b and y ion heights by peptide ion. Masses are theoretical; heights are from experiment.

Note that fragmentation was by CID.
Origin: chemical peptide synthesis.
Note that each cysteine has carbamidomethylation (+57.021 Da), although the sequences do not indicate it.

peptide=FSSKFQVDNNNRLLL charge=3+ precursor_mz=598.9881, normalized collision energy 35
235.108 Th / 2 [b2]
245.186 Th / 4 [y2]
257.689 Th / 1 [y4^2]
299.155 Th / 1 [b5^2]
322.140 Th / 1 [b3]
358.270 Th / 1 [y3]
363.184 Th / 1 [b6^2]
371.732 Th / 1 [y6^2]
412.719 Th / 1 [b7^2]
428.754 Th / 1 [y7^2]
450.235 Th / 3 [b4]
470.232 Th / 4 [b8^2]
486.267 Th / 2 [y8^2]
514.371 Th / 2 [y4]
527.254 Th / 3 [b9^2]
535.801 Th / 1 [y9^2]
584.275 Th / 3 [b10^2]
599.831 Th / 1 [y10^2]
628.414 Th / 3 [y5]
641.297 Th / 1 [b11^2]
673.365 Th / 1 [y11^2]
719.347 Th / 8 [b12^2]
725.362 Th / 2 [b6]
737.412 Th / 1 [y12^2]
742.457 Th / 2 [y6]
775.889 Th / 68 [b13^2]
780.928 Th / 14 [y13^2]
824.430 Th / 15 [b7]
824.444 Th / 15 [y14^2]
832.431 Th / 100 [b14^2]
856.500 Th / 2 [y7]
939.457 Th / 1 [b8]
971.527 Th / 2 [y8]
1053.500 Th / 1 [b9]
1070.595 Th / 1 [y9]
1167.543 Th / 1 [b10]

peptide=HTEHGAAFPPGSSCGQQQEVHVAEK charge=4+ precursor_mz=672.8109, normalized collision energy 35
195.111 Th / 1 [y5^3]
228.134 Th / 1 [y6^3]
235.442 Th / 1 [b7^3]
239.114 Th / 2 [b2]
253.111 Th / 2 [b4^2]
271.148 Th / 1 [y7^3]
276.155 Th / 1 [y2]
281.622 Th / 5 [b5^2]
284.465 Th / 1 [b8^3]
292.164 Th / 1 [y5^2]
317.141 Th / 9 [b6^2]
347.193 Th / 2 [y3]
349.167 Th / 1 [b10^3]
352.659 Th / 15 [b7^2]
356.521 Th / 1 [y9^3]
368.156 Th / 1 [b3]
368.174 Th / 1 [b11^3]
397.184 Th / 2 [b12^3]
399.207 Th / 1 [y10^3]
406.219 Th / 1 [y7^2]
418.214 Th / 2 [y11^3]
426.193 Th / 41 [b8^2]
426.195 Th / 41 [b13^3]
446.261 Th / 1 [y4]
470.248 Th / 1 [y8^2]
471.558 Th / 1 [y12^3]
474.720 Th / 23 [b9^2]
479.539 Th / 1 [b14^3]
498.546 Th / 2 [b15^3]
500.568 Th / 1 [y13^3]
505.215 Th / 2 [b4]
523.246 Th / 2 [b10^2]
529.579 Th / 1 [y14^3]
534.278 Th / 1 [y9^2]
541.232 Th / 4 [b16^3]
548.586 Th / 2 [y15^3]
551.757 Th / 2 [b11^2]
562.237 Th / 3 [b5]
580.937 Th / 6 [y16^3]
583.320 Th / 3 [y5]
595.273 Th / 4 [b12^2]
598.307 Th / 13 [y10^2]
626.818 Th / 5 [y11^2]
633.274 Th / 6 [b6]
662.311 Th / 13 [y18^3]
682.388 Th / 1 [y6]
685.990 Th / 3 [y19^3]
702.641 Th / 1 [b20^3]
704.311 Th / 11 [b7]
706.833 Th / 2 [y12^2]
718.804 Th / 1 [b14^2]
728.676 Th / 1 [y21^3]
747.315 Th / 2 [b15^2]
750.349 Th / 2 [y13^2]
781.350 Th / 1 [b22^3]
793.865 Th / 4 [y14^2]
811.344 Th / 2 [b16^2]
811.431 Th / 2 [y7]
817.377 Th / 1 [y23^3]
851.379 Th / 59 [b8]
870.902 Th / 82 [y16^2]
875.374 Th / 3 [b17^2]
919.429 Th / 100 [y17^2]
939.403 Th / 1 [b18^2]
939.489 Th / 1 [y8]
948.432 Th / 1 [b9]
992.963 Th / 10 [y18^2]
1003.924 Th / 2 [b19^2]
1045.485 Th / 1 [b10]
1053.458 Th / 1 [b20^2]
1064.000 Th / 1 [y20^2]
1067.548 Th / 1 [y9]
1189.538 Th / 1 [b12]
1195.607 Th / 1 [y10]
1207.041 Th / 1 [b23^2]
1412.659 Th / 1 [y12]
1436.601 Th / 1 [b14]
1493.623 Th / 1 [b15]
1643.744 Th / 1 [y15]

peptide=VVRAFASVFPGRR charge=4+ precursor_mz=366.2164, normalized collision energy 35
130.085 Th / 1 [y3^3]
175.119 Th / 1 [y1]
178.126 Th / 1 [b3^2]
194.624 Th / 1 [y3^2]
199.144 Th / 6 [b2]
211.459 Th / 1 [y5^3]
213.645 Th / 1 [b4^2]
243.151 Th / 13 [y4^2]
244.482 Th / 1 [y6^3]
273.493 Th / 44 [y7^3]
287.179 Th / 8 [b5^2]
297.172 Th / 6 [y8^3]
316.685 Th / 26 [y5^2]
322.698 Th / 7 [b6^2]
331.220 Th / 1 [y2]
346.194 Th / 1 [y9^3]
355.245 Th / 2 [b3]
388.242 Th / 1 [y3]
409.735 Th / 89 [y7^2]
415.748 Th / 1 [b8^2]
421.907 Th / 86 [y11^3]
426.282 Th / 4 [b4]
445.254 Th / 51 [y8^2]
454.930 Th / 100 [y12^3]
485.294 Th / 4 [y4]
489.282 Th / 1 [b9^2]
518.788 Th / 1 [y9^2]
537.808 Th / 1 [b10^2]
554.307 Th / 1 [y10^2]
566.319 Th / 1 [b11^2]
573.351 Th / 7 [b5]
632.357 Th / 1 [y11^2]
632.363 Th / 1 [y5]
644.370 Th / 5 [b12^2]
644.388 Th / 5 [b6]
731.420 Th / 1 [b7]
731.431 Th / 1 [y6]
830.488 Th / 1 [b8]

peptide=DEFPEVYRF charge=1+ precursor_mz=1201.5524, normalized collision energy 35
392.145 Th / 1 [b3]
485.251 Th / 2 [y3]
489.198 Th / 1 [b4]
584.319 Th / 12 [y4]
618.241 Th / 1 [b5]
713.362 Th / 1 [y5]
717.309 Th / 2 [b6]
810.414 Th / 13 [y6]
880.372 Th / 1 [b7]
957.483 Th / 70 [y7]
1036.473 Th / 9 [b8]
1086.526 Th / 100 [y8]

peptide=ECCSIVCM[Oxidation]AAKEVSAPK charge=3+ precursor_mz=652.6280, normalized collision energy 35
201.621 Th / 1 [y4^2]
244.166 Th / 13 [y2]
251.155 Th / 1 [y5^2]
290.081 Th / 3 [b2]
315.203 Th / 10 [y3]
379.724 Th / 6 [y7^2]
402.235 Th / 16 [y4]
415.243 Th / 5 [y8^2]
450.111 Th / 4 [b3]
450.761 Th / 5 [y9^2]
501.303 Th / 23 [y5]
524.279 Th / 13 [y10^2]
537.143 Th / 6 [b4]
604.294 Th / 100 [y11^2]
630.346 Th / 48 [y6]
663.769 Th / 1 [b11^2]
710.370 Th / 40 [y13^2]
728.290 Th / 9 [b12^2]
749.296 Th / 4 [b6]
753.886 Th / 93 [y14^2]
758.441 Th / 11 [y7]
777.825 Th / 3 [b13^2]
821.341 Th / 6 [b14^2]
829.478 Th / 10 [y8]
833.902 Th / 97 [y15^2]
856.859 Th / 7 [b15^2]
900.515 Th / 6 [y9]
905.386 Th / 9 [b16^2]
909.326 Th / 2 [b7]
913.917 Th / 12 [y16^2]
1047.550 Th / 4 [y10]
1127.399 Th / 1 [b9]
1326.531 Th / 1 [b11]
1455.573 Th / 1 [b12]

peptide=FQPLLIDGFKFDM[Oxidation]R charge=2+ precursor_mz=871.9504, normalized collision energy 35
276.134 Th / 3 [b2]
322.154 Th / 14 [y2]
373.187 Th / 1 [b3]
437.181 Th / 3 [y3]
486.271 Th / 3 [b4]
516.234 Th / 1 [y8^2]
572.776 Th / 1 [y9^2]
580.329 Th / 1 [b10^2]
584.250 Th / 5 [y4]
599.355 Th / 7 [b5]
629.318 Th / 3 [y10^2]
653.863 Th / 1 [b11^2]
685.860 Th / 1 [y11^2]
711.377 Th / 1 [b12^2]
712.345 Th / 12 [y5]
712.439 Th / 12 [b6]
734.387 Th / 100 [y12^2]
784.895 Th / 2 [b13^2]
798.416 Th / 2 [y13^2]
827.466 Th / 12 [b7]
859.413 Th / 3 [y6]
884.488 Th / 1 [b8]
916.435 Th / 30 [y7]
1031.462 Th / 26 [y8]
1031.556 Th / 26 [b9]
1144.546 Th / 16 [y9]
1159.651 Th / 2 [b10]
1257.630 Th / 6 [y10]
1306.719 Th / 2 [b11]
1370.714 Th / 2 [y11]
1421.746 Th / 21 [b12]
1467.766 Th / 13 [y12]
1568.782 Th / 1 [b13]

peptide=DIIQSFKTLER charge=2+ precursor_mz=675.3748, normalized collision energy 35
229.118 Th / 13 [b2]
304.162 Th / 5 [y2]
323.698 Th / 1 [y5^2]
342.202 Th / 8 [b3]
397.232 Th / 1 [y6^2]
417.246 Th / 8 [y3]
440.748 Th / 4 [y7^2]
467.256 Th / 1 [b8^2]
470.261 Th / 3 [b4]
504.777 Th / 22 [y8^2]
518.293 Th / 35 [y4]
557.293 Th / 5 [b5]
561.319 Th / 100 [y9^2]
588.319 Th / 1 [b10^2]
617.861 Th / 43 [y10^2]
646.388 Th / 30 [y5]
704.361 Th / 2 [b6]
793.457 Th / 34 [y6]
832.456 Th / 1 [b7]
880.489 Th / 86 [y7]
933.504 Th / 5 [b8]
1008.547 Th / 48 [y8]
1046.588 Th / 2 [b9]
1121.631 Th / 14 [y9]
1175.631 Th / 12 [b10]

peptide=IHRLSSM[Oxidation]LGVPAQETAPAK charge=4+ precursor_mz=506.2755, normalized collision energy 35
147.113 Th / 1 [y1]
158.105 Th / 1 [y3^2]
174.117 Th / 1 [b4^3]
203.127 Th / 1 [b5^3]
204.129 Th / 1 [b3^2]
218.150 Th / 1 [y2]
232.138 Th / 1 [b6^3]
244.147 Th / 1 [y5^2]
251.150 Th / 1 [b2]
281.150 Th / 1 [b7^3]
304.187 Th / 1 [b5^2]
308.669 Th / 3 [y6^2]
315.203 Th / 8 [y3]
337.852 Th / 1 [b9^3]
370.874 Th / 2 [b10^3]
372.698 Th / 13 [y7^2]
386.240 Th / 8 [y4]
403.225 Th / 18 [b11^3]
421.221 Th / 3 [b7^2]
426.904 Th / 16 [b12^3]
456.743 Th / 10 [y9^2]
469.591 Th / 38 [b13^3]
477.763 Th / 2 [b8^2]
487.287 Th / 20 [y5]
512.605 Th / 2 [b14^3]
520.335 Th / 1 [b4]
546.287 Th / 10 [b15^3]
555.808 Th / 100 [b10^2]
569.966 Th / 3 [b16^3]
602.317 Th / 2 [b17^3]
604.334 Th / 3 [b11^2]
616.330 Th / 31 [y6]
625.996 Th / 2 [b18^3]
639.853 Th / 31 [b12^2]
694.399 Th / 2 [b6]
703.882 Th / 13 [b13^2]
708.364 Th / 1 [y14^2]
744.389 Th / 7 [y7]
768.404 Th / 4 [b14^2]
808.422 Th / 1 [y16^2]
815.426 Th / 1 [y8]
818.927 Th / 1 [b15^2]
854.446 Th / 1 [b16^2]
886.472 Th / 1 [y17^2]
912.479 Th / 1 [y9]
1011.540 Th / 1 [b9]
1011.547 Th / 1 [y10]
1110.609 Th / 2 [b10]

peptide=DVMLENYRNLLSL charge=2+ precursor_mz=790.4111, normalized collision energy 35
332.218 Th / 4 [y3]
346.143 Th / 3 [b3]
358.227 Th / 1 [y6^2]
445.302 Th / 1 [y4]
459.227 Th / 3 [b4]
511.242 Th / 1 [b8^2]
559.345 Th / 5 [y5]
561.301 Th / 1 [y9^2]
568.264 Th / 10 [b9^2]
588.270 Th / 4 [b5]
617.843 Th / 3 [y10^2]
624.806 Th / 100 [b10^2]
681.348 Th / 69 [b11^2]
683.363 Th / 7 [y11^2]
702.313 Th / 8 [b6]
715.446 Th / 27 [y6]
724.864 Th / 97 [b12^2]
732.898 Th / 3 [y12^2]
865.376 Th / 5 [b7]
878.509 Th / 4 [y7]
992.552 Th / 7 [y8]
1021.477 Th / 8 [b8]
1121.595 Th / 6 [y9]
1135.520 Th / 7 [b9]
1234.679 Th / 3 [y10]
1248.604 Th / 28 [b10]
1361.688 Th / 28 [b11]
1365.719 Th / 1 [y11]
1448.720 Th / 1 [b12]